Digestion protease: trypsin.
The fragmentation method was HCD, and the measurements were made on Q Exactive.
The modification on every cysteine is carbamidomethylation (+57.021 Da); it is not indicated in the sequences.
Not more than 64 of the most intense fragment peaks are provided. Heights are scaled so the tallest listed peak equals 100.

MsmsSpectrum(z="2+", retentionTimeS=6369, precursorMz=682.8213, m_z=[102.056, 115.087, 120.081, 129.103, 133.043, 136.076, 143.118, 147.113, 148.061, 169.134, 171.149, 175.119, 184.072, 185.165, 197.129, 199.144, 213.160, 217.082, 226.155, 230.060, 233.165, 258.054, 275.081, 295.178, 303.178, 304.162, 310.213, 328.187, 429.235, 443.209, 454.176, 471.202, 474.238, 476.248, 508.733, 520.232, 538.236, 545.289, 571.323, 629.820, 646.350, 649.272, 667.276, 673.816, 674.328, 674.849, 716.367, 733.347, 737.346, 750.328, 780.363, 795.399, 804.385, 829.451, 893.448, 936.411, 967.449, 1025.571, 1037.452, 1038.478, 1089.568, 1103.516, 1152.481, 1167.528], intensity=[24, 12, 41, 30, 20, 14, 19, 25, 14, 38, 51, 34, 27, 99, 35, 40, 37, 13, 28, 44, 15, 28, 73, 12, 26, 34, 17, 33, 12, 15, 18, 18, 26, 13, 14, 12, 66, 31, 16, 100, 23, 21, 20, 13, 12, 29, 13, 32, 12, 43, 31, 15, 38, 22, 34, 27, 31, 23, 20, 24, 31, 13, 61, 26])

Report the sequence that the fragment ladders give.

Given a precursor m/z of 682.8213 and a charge of 2+, the neutral mass equals 1363.628 Da.

y ions read from the C-terminal end; the starting point is water plus a proton (19.018):
y1 175.119: +156.101 = R
y2 304.162: +129.043 = E
y4 520.232: +216.070 = possibly D + T, or E + S (order not shown)
y6 750.328: +230.096 = possibly E + T, or M + V (order not shown)
y7 936.411: +186.083 = W
y8 1037.452: +101.041 = T
y9 1152.481: +115.029 = D
Mass difference, last y ion to MH+: 212.15 = possibly L/I + V (order not shown)

b series, read from the N-terminus, starting from a proton (1.007):
b2 213.160: +212.153 = possibly L/I + V (order not shown)
b3 328.187: +115.027 = D
b4 429.235: +101.048 = T
b6 716.367: +287.132 = possibly M + R, or T + W (order not shown)

The complement of y 750.328 lies 101.05 from b 716.367: T
The complement of y 520.232 lies 129.04 from b 716.367: E

The steps fix [gap 212.153]DTWTE[gap 216.070]ER, where a mass stands for residues that they leave open.

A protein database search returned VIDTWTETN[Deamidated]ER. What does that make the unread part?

Gap 212.153 -> VI (212.152)
Gap 216.070 -> TN[Deamidated] (216.075)
Calculated mass 1363.626 Da; observed 1363.628 Da.

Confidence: 0.98
Assigned peaks: immonium E 102.06, y1 175.12, a2 185.17, b2 213.16, y2 304.16, b3 328.19, b4 429.24, y4 520.23, parent-H2O++ 673.82, b6 716.37, y6 750.33, y7 936.41, y8 1037.45, y9 1152.48